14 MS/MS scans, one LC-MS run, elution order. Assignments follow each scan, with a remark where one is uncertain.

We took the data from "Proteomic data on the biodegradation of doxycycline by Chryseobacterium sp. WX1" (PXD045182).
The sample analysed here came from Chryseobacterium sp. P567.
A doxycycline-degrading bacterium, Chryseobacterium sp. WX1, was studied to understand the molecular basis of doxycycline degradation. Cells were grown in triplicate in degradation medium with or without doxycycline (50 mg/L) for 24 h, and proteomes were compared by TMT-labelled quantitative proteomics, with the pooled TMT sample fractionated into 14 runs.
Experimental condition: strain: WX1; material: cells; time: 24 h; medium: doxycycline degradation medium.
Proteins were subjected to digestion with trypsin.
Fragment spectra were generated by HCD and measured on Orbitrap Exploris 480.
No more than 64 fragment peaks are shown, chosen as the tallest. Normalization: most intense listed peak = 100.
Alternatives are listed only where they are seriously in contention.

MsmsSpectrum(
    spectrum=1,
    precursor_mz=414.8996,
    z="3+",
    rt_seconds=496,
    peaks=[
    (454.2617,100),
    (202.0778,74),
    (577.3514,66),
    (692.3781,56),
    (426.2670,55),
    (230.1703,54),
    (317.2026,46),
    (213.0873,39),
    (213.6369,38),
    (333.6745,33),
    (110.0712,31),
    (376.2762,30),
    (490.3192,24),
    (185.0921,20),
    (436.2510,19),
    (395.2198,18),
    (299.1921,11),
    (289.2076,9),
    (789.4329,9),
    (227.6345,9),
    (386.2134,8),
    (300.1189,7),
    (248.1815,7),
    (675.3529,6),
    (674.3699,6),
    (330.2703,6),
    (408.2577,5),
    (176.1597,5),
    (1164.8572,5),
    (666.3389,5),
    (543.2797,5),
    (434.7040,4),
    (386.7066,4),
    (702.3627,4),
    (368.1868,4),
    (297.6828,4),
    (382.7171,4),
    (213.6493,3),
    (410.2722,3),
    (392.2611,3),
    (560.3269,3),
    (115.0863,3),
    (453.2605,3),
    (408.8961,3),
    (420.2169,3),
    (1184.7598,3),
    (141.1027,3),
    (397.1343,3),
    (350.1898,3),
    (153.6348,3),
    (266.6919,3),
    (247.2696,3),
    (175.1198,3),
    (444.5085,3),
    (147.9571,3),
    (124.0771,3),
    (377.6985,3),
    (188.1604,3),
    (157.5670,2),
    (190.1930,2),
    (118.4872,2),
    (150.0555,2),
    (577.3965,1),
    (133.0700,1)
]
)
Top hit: (+229.16)-SHPDSNK(+229.16) - high
Intensity explained: 74%
Ion assignments: 454.26 = b2 | 577.35 = y3 | 692.38 = y4 | 426.27 = a2 | 230.17 = cleaved tag | 317.20 = b1 | 213.09 = int PD | 333.67 = b4++ | 110.07 = imm(H) | 376.28 = y1 | 490.32 = y2 | 185.09 = int PD-CO | 436.25 = b2-H2O | 395.22 = y5++ | 289.21 = a1 | 789.43 = y5 | 227.63 = b2++ | 386.21 = y5-H2O++ | 300.12 = int PDS | 675.35 = y4-NH3 | 674.37 = y4-H2O | 666.34 = b4 | 386.71 = y5-NH3++ | 368.19 = b5-H2O++ | 560.33 = y3-NH3 | 408.90 = precursor-H2O+++

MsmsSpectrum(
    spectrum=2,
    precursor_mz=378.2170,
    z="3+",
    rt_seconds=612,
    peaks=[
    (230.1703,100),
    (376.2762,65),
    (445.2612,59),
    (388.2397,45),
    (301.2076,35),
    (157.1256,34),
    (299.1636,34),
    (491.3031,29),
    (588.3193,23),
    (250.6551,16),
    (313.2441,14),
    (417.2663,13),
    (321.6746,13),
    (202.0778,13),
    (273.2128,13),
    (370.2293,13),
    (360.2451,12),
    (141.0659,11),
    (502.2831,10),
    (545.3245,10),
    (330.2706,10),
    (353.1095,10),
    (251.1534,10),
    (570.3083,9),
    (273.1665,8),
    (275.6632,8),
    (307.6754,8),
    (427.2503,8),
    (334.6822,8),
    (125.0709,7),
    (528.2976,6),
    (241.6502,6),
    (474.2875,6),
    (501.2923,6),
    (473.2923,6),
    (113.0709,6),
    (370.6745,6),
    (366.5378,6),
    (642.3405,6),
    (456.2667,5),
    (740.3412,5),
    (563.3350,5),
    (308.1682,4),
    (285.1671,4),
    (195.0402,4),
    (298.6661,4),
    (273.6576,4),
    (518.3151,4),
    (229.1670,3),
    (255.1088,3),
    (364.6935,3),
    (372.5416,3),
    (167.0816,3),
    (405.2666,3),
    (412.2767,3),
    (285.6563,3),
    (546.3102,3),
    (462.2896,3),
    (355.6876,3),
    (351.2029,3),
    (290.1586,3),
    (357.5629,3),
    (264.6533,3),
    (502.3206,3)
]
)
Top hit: no confident match

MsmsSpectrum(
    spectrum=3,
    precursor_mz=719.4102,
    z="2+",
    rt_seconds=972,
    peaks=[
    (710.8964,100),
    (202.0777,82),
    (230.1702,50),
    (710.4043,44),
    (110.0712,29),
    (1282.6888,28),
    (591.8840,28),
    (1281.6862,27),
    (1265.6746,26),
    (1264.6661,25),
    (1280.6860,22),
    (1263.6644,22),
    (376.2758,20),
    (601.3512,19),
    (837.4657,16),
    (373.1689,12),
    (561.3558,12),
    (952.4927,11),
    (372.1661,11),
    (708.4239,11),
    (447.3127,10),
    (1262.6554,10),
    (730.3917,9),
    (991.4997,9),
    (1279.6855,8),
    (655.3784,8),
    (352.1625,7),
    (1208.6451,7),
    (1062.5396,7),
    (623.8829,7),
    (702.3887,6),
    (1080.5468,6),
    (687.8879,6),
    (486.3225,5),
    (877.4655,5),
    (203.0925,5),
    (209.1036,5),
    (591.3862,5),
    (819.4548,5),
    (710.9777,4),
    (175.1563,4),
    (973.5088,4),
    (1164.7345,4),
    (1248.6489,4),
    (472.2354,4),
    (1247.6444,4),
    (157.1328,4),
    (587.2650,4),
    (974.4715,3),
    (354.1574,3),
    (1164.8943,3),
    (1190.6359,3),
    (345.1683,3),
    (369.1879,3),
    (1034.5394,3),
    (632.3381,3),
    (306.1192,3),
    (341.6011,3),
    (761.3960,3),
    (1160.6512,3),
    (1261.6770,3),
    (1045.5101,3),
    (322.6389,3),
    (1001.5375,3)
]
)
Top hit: QK(+229.16)DEFNAK(+229.16) - high
Intensity explained: 43%
Ion assignments: 710.90 = precursor-NH3++ | 230.17 = cleaved tag | 710.40 = precursor-H2O++ | 376.28 = y1 | 601.35 = b3 | 837.47 = y5 | 561.36 = y3 | 952.49 = y6 | 708.42 = y4 | 447.31 = y2 | 730.39 = b4 | 991.50 = b6 | 655.38 = y7++ | 1062.54 = b7 | 486.32 = b2 | 877.47 = b5 | 819.45 = y5-H2O | 974.47 = b6-NH3 | 1034.54 = a7 | 1045.51 = b7-NH3

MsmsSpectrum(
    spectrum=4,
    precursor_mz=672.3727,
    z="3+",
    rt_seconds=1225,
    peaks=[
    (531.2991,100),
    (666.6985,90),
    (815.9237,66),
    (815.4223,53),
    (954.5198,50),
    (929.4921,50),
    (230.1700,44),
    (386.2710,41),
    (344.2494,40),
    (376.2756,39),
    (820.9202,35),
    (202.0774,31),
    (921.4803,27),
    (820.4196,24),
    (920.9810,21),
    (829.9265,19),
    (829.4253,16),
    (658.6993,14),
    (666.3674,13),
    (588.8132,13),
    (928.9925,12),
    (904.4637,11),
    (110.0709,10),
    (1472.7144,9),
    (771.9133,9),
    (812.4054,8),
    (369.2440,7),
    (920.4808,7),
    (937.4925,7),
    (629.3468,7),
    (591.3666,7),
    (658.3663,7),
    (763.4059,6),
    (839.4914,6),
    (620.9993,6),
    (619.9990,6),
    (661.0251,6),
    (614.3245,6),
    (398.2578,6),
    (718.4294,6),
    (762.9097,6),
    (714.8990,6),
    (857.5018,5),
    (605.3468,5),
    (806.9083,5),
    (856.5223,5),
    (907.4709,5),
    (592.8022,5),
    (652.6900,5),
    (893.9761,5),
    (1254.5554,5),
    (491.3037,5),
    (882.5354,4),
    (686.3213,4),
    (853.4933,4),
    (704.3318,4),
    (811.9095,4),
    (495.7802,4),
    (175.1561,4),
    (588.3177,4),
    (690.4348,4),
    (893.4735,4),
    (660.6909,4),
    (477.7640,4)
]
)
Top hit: unknown

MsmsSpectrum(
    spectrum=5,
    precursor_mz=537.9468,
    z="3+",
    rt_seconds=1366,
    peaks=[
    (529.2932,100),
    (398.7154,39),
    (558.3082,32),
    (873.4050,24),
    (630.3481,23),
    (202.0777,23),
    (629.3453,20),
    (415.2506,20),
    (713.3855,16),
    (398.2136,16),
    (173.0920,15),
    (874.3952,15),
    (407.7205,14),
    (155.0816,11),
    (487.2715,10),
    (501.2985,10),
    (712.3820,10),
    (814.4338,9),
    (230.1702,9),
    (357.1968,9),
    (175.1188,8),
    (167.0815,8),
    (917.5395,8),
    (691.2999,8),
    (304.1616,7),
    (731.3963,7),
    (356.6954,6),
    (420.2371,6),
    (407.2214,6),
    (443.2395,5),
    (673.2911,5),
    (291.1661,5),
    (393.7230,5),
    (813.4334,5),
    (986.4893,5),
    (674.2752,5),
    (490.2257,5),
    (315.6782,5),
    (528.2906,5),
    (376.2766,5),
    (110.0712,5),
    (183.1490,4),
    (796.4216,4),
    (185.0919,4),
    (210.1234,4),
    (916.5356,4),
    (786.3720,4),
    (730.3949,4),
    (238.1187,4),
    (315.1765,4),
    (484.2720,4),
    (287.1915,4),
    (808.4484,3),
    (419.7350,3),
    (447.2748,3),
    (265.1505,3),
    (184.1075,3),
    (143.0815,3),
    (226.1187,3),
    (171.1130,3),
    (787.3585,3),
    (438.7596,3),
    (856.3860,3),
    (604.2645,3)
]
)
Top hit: (+229.16)-GQNPLS(-18.01)LSNGEER - fairly high
Intensity explained: 36%
Ion assignments: 529.29 = b3 | 873.41 = y8 | 415.25 = b2 | 501.30 = a3 | 230.17 = cleaved tag | 175.12 = y1 | 691.30 = y6 | 304.16 = y2 | 673.29 = y6-H2O | 986.49 = y9 | 674.28 = y6-NH3 | 490.23 = y4 | 786.37 = y7-H2O | 287.19 = b1 | 808.45 = b6 | 787.36 = y7-NH3 | 856.39 = y8-NH3 | 604.26 = y5

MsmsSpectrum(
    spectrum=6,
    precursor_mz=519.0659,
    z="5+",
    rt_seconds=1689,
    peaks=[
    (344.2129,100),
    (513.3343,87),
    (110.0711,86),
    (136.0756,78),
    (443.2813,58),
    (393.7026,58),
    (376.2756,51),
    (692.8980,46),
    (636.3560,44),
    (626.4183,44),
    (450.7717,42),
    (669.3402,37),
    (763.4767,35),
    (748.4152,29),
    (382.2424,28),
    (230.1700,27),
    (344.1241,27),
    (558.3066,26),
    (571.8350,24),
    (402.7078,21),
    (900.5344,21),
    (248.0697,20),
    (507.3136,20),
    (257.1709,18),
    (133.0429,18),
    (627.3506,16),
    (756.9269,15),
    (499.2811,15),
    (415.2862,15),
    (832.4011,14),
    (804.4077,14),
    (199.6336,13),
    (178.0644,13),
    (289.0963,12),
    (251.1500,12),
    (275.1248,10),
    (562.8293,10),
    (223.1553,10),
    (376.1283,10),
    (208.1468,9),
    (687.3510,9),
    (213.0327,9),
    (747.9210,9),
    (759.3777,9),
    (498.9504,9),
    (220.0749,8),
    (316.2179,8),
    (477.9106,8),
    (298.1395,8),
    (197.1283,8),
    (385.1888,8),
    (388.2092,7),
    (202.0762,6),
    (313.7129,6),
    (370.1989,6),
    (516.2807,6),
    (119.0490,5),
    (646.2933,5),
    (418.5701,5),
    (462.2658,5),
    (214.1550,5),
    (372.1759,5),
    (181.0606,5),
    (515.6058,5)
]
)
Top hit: (+229.16)-NVDE(-18.01)YSC(+57.02)QLEEIHHIHK(+229.16) - fairly high
Intensity explained: 81%
Ion assignments: 344.21 = b1 | 513.33 = y2 | 110.07 = imm(H) | 136.08 = imm(Y) | 443.28 = b2 | 376.28 = y1 | 692.90 = y9++ | 636.36 = y8++ | 626.42 = y3 | 450.77 = y5++ | 669.34 = b4 | 763.48 = y4 | 748.42 = y10-NH3++ | 382.24 = y4++ | 230.17 = cleaved tag | 558.31 = b3 | 571.84 = y7++ | 900.53 = y5 | 248.07 = int SC(+57.02) | 507.31 = y6++ | 257.17 = y2++ | 133.04 = imm(C(cam)) | 627.35 = y8-H2O++ | 756.93 = y10++ | 415.29 = a2 | 832.40 = b5 | 804.41 = a5 | 289.10 = int C(+57.02)Q | 251.15 = int IH | 275.12 = int HH | 562.83 = y7-H2O++ | 223.16 = int IH-CO | 376.13 = int SC(+57.02)Q | 747.92 = y10-H2O++ | 220.07 = int SC(+57.02)-CO | 316.22 = a1 | 388.21 = int IHH | 313.71 = y3++ | 462.27 = y9+++ | 372.18 = int LEE

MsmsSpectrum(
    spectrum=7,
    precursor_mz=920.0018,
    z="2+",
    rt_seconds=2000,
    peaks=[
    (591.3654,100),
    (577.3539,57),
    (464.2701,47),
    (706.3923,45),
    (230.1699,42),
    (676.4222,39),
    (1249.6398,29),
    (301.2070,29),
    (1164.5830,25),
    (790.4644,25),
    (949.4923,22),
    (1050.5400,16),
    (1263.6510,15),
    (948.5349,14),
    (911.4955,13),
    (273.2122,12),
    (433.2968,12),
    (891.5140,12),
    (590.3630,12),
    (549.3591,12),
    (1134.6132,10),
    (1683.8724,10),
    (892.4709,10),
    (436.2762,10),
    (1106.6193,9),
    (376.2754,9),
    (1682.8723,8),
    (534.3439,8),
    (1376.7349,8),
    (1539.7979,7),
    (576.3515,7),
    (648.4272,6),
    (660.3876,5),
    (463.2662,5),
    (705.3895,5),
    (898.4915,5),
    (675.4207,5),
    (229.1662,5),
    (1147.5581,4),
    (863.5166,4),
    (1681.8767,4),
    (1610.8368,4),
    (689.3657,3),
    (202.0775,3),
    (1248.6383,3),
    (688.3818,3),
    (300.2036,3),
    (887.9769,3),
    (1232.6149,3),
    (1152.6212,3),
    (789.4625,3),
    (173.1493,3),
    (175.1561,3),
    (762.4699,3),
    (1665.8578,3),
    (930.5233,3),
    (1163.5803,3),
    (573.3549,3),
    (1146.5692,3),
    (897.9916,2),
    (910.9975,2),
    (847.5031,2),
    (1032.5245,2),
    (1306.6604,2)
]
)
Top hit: (+229.16)-AYLVNTGWNGTGK(+229.16) - fairly high
Intensity explained: 62%
Ion assignments: 591.37 = y4 | 577.35 = b3 | 464.27 = b2 | 230.17 = cleaved tag | 676.42 = b4 | 301.21 = b1 | 790.46 = b5 | 948.53 = b7 | 911.50 = precursor-NH3++ | 273.21 = a1 | 433.30 = y2 | 891.51 = b6 | 549.36 = a3 | 1134.61 = b8 | 436.28 = a2 | 1106.62 = a8 | 376.28 = y1 | 534.34 = y3 | 648.43 = a4 | 863.52 = a6 | 688.38 = y11++ | 762.47 = a5 | 930.52 = b7-H2O | 573.35 = y4-H2O | 1146.57 = y9-NH3 | 911.00 = precursor-H2O++ | 1032.52 = y8-NH3

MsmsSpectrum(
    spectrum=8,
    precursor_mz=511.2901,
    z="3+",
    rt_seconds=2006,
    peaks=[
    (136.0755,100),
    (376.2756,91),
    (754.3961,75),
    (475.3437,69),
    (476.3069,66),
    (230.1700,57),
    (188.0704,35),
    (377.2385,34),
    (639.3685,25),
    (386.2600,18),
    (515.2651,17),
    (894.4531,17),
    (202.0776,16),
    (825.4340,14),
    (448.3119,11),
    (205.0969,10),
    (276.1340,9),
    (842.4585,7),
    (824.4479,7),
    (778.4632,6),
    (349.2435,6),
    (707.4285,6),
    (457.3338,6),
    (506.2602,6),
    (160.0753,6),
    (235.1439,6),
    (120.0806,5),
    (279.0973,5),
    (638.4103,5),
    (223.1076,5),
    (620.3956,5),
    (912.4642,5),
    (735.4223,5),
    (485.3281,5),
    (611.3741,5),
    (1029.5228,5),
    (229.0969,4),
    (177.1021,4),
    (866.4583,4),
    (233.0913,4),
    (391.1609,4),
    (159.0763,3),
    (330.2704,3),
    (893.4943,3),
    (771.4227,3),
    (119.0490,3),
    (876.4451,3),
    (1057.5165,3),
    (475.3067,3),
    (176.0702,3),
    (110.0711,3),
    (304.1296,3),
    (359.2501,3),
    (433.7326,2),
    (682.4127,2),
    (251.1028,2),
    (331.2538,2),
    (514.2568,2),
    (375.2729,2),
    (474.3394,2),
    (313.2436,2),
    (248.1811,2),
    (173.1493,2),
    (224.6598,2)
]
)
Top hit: (+229.16)-FVYDAS(-18.01)YVK(+229.16) - fairly high
Intensity explained: 76%
Ion assignments: 136.08 = imm(Y) | 376.28 = y1 | 754.40 = b4 | 475.34 = y2 | 476.31 = b2 | 230.17 = cleaved tag | 377.24 = b1 | 639.37 = b3 | 894.45 = b6 | 825.43 = b5 | 448.31 = a2 | 205.10 = int S(-18.01)Y-CO | 778.46 = y5 | 349.24 = a1 | 707.43 = y4 | 457.33 = y2-H2O | 120.08 = imm(F) | 279.10 = int YD | 638.41 = y3 | 620.40 = y3-H2O | 611.37 = a3 | 1029.52 = a7 | 866.46 = a6 | 233.09 = int S(-18.01)Y | 893.49 = y6 | 876.45 = b6-H2O | 1057.52 = b7 | 304.13 = int AS(-18.01)Y | 359.25 = y1-NH3 | 251.10 = int YD-CO

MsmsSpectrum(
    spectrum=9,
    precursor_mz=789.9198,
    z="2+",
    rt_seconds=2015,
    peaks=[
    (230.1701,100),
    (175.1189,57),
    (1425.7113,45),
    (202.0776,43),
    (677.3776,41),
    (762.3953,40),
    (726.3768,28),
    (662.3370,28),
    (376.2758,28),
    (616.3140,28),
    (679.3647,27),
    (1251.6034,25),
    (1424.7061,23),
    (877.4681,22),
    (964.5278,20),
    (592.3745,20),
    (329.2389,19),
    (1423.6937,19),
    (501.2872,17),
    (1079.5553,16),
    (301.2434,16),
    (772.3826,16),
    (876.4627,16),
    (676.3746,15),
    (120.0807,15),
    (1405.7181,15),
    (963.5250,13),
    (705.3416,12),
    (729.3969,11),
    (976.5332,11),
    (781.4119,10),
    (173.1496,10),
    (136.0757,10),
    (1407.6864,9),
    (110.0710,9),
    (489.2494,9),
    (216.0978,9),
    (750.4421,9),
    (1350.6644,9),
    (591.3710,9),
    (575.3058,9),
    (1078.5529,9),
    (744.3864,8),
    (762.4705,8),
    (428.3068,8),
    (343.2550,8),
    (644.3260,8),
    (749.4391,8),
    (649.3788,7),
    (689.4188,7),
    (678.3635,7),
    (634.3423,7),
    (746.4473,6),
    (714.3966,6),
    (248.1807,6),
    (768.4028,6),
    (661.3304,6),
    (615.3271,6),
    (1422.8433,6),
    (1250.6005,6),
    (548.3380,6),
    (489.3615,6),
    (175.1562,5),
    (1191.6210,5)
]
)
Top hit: (+229.16)-VGDDLFVTNVDR - high
Intensity explained: 30%
Ion assignments: 230.17 = cleaved tag | 175.12 = y1 | 616.31 = b4 | 329.24 = b1 | 501.29 = b3 | 301.24 = a1 | 876.46 = b6 | 120.08 = imm(F) | 963.53 = y8 | 729.40 = b5 | 781.41 = precursor-NH3++ | 1078.55 = y9 | 1250.60 = y11

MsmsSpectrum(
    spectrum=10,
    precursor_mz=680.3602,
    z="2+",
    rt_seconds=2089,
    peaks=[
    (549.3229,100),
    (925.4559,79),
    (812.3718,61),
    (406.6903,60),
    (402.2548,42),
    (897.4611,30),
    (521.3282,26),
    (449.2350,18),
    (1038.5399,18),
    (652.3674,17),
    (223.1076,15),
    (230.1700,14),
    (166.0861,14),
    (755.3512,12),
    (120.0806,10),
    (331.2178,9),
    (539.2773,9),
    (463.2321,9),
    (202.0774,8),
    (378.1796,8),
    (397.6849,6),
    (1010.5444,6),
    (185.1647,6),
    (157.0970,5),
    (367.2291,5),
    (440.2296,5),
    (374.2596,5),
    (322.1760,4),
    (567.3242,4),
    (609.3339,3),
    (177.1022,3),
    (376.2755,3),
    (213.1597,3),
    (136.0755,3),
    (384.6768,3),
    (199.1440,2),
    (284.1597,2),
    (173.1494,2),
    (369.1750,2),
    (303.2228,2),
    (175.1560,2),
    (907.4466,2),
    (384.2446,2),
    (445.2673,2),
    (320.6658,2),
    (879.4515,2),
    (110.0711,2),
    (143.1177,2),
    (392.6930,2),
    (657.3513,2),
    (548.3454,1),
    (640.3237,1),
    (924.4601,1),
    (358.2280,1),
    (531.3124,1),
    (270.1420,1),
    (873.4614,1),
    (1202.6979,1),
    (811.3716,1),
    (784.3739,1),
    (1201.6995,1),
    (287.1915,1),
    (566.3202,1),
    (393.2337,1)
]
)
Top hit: (+229.16)-HGDTDGLIVGF - high
Intensity explained: 57%
Ion assignments: 925.46 = b7 | 812.37 = b6 | 406.69 = b6++ | 897.46 = a7 | 1038.54 = b8 | 223.11 = y2 | 230.17 = cleaved tag | 166.09 = y1 | 755.35 = b5 | 120.08 = imm(F) | 539.28 = b3 | 463.23 = b7++ | 378.18 = b5++ | 397.68 = b6-H2O++ | 1010.54 = a8 | 185.16 = int IV-CO | 157.10 = int VG | 367.23 = b1 | 322.18 = y3 | 213.16 = int IV | 369.18 = b5-H2O++ | 907.45 = b7-H2O | 110.07 = imm(H) | 548.35 = y5 | 640.32 = b4 | 784.37 = a6

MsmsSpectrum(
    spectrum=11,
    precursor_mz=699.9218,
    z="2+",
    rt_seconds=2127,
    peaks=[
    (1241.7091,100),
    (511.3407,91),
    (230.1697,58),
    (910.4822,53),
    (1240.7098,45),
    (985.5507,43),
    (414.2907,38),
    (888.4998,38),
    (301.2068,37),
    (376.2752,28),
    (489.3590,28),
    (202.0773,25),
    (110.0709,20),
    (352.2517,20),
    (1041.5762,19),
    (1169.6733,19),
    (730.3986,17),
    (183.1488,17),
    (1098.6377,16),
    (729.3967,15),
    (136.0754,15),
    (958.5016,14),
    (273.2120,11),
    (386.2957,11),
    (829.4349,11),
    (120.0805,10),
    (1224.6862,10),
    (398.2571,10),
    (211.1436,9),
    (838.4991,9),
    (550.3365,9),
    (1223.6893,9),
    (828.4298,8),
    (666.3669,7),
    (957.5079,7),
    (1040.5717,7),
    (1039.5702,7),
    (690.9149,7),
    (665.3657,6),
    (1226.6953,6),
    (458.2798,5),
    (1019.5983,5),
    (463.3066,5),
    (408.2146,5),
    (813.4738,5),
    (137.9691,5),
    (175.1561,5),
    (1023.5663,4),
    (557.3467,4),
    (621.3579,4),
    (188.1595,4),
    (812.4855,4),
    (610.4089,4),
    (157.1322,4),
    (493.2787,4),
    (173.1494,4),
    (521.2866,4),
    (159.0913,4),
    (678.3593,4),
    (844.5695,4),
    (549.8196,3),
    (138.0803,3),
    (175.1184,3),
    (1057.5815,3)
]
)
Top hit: (+229.16)-ALPVYDLK(+229.16) + a sodium ion in place of a proton (+21.982 Da) (site open) - fairly high
Ion assignments: 511.34 = b3 | 230.17 = cleaved tag | 910.48 = b6 | 985.55 = y6 | 414.29 = b2 | 888.50 = y5 | 301.21 = b1 | 376.28 = y1 | 489.36 = y2 | 183.15 = int LP-CO | 1098.64 = y7 | 136.08 = imm(Y) | 273.21 = a1 | 386.30 = a2 | 211.14 = int LP | 690.91 = precursor-H2O++ | 1023.57 = b7 | 610.41 = b4 | 493.28 = y6++ | 549.82 = y7++

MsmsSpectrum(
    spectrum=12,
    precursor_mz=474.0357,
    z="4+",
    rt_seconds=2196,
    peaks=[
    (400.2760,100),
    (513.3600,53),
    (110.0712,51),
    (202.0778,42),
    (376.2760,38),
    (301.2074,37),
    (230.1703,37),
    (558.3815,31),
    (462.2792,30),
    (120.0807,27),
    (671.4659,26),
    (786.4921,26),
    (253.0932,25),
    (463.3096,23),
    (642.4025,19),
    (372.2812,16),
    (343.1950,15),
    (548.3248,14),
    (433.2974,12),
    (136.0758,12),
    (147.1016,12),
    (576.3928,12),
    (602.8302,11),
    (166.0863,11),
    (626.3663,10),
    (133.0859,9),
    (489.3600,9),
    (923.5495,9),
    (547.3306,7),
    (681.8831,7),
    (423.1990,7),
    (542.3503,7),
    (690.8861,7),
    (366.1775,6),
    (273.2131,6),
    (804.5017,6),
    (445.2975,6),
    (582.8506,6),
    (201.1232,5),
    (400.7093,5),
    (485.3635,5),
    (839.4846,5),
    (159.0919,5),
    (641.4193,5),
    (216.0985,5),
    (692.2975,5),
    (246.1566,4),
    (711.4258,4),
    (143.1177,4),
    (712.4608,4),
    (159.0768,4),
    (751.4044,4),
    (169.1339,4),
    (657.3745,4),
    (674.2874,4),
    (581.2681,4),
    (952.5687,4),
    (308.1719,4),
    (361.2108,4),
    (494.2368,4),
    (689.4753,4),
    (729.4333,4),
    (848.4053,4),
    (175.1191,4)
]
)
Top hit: (+229.16)-AVLESAGIHD(-18.01)ILSK(+229.16) - fairly high
Intensity explained: 69%
Ion assignments: 400.28 = b2 | 513.36 = b3 | 110.07 = imm(H) | 376.28 = y1 | 301.21 = b1 | 230.17 = cleaved tag | 558.38 = y3-H2O | 462.28 = y6++ | 671.47 = y4-H2O | 786.49 = y5 | 463.31 = y2 | 642.40 = b4 | 372.28 = a2 | 576.39 = y3 | 602.83 = b10++ | 626.37 = y10++ | 923.55 = y6 | 547.33 = y8++ | 681.88 = y11-H2O++ | 690.89 = y11++ | 273.21 = a1 | 445.30 = y2-H2O | 582.85 = y9++ | 201.12 = int LS | 485.36 = a3 | 839.48 = b7-H2O | 216.10 = int SAG | 711.43 = b5-H2O | 159.08 = int SA | 952.57 = b8-H2O | 308.17 = int GIH | 689.48 = y4 | 729.43 = b5

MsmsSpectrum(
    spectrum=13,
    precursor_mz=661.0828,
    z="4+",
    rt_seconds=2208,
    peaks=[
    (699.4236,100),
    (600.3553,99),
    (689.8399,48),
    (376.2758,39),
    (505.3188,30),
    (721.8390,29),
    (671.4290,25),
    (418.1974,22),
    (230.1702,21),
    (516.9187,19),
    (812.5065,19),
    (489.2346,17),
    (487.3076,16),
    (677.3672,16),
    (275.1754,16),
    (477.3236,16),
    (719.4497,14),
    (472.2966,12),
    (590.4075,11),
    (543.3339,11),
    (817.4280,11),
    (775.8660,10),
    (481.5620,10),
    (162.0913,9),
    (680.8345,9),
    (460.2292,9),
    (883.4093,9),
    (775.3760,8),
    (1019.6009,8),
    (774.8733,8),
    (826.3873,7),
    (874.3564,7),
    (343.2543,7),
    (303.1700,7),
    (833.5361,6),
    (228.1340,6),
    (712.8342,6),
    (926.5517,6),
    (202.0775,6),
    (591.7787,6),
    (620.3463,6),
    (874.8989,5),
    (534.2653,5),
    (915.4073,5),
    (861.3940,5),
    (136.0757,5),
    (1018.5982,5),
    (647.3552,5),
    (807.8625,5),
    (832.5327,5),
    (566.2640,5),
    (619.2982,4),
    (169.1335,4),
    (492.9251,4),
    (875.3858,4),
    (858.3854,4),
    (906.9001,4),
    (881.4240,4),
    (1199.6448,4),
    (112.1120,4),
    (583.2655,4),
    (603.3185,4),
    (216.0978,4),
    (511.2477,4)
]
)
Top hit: (+229.16)-IEAGVINTGDPVDIVGM(+15.99)GDEK(+229.16), carrying a calcium ion in place of two protons (+37.947 Da) at an undetermined site - fairly high
Ion assignments: 699.42 = b5 | 600.36 = b4 | 689.84 = y11-CH4SO++ | 376.28 = y1 | 505.32 = y2 | 721.84 = y11++ | 671.43 = a5 | 230.17 = cleaved tag | 812.51 = b6 | 487.31 = y2-H2O | 677.37 = y4 | 472.30 = b2 | 543.33 = b3 | 817.43 = y6-CH4SO | 775.87 = y13-CH4SO++ | 883.41 = y15-CH4SO++ | 826.39 = y14-CH4SO++ | 343.25 = b1 | 228.13 = int IN | 712.83 = y11-H2O++ | 926.55 = b7 | 620.35 = y3 | 915.41 = y15++ | 807.86 = y13++ | 858.39 = y14++ | 906.90 = y15-NH3++ | 881.42 = y6 | 1199.64 = b10 | 603.32 = y3-NH3 | 216.10 = int NT

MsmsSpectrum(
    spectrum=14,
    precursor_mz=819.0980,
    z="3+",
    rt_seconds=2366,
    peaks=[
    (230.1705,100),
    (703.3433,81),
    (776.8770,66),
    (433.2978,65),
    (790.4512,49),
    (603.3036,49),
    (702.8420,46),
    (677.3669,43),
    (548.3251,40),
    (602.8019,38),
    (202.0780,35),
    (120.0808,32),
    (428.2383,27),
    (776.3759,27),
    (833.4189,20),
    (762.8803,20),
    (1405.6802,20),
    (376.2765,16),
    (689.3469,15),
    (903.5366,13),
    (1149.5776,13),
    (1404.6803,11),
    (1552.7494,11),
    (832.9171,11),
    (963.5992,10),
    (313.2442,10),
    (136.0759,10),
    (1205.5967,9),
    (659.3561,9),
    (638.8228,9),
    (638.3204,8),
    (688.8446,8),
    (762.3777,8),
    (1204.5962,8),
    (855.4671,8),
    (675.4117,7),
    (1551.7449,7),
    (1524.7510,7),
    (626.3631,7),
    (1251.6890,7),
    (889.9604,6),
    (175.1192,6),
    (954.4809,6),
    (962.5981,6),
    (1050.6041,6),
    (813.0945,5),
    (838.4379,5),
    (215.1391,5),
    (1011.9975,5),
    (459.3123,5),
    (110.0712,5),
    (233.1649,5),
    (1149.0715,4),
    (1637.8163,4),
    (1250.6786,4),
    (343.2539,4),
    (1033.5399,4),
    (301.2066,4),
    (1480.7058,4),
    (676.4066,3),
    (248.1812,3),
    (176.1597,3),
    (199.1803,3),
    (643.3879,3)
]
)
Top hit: (+229.16)-AWRPDYADAEFILEDGK(+229.16) as its M+1 isotope - high
Intensity explained: 80%
Ion assignments: 230.17 = cleaved tag | 703.34 = b10++ iso1 | 776.88 = b11++ iso1 | 433.30 = y2 | 790.45 = y5 | 603.30 = b8++ iso1 | 702.84 = b10++ | 677.37 = y4 | 548.33 = y3 | 602.80 = b8++ | 120.08 = imm(F) | 428.24 = b5++ | 776.38 = b11++ | 833.42 = b12++ iso1 | 1405.68 = b10 iso1 | 376.28 = y1 | 903.54 = y6 | 1404.68 = b10 | 1552.75 = b11 iso1 | 832.92 = b12++ | 136.08 = imm(Y) | 1205.60 = b8 iso1 | 659.36 = y4-H2O | 638.82 = b9++ iso1 | 638.32 = b9++ | 1204.60 = b8 | 855.47 = b5 | 1551.74 = b11 | 626.36 = b3-NH3 | 1251.69 = y9 iso1 | 1050.60 = y7 | 813.09 = precursor-NH3+++ | 838.44 = b5-NH3 | 1250.68 = y9 | 301.21 = b1 | 643.39 = b3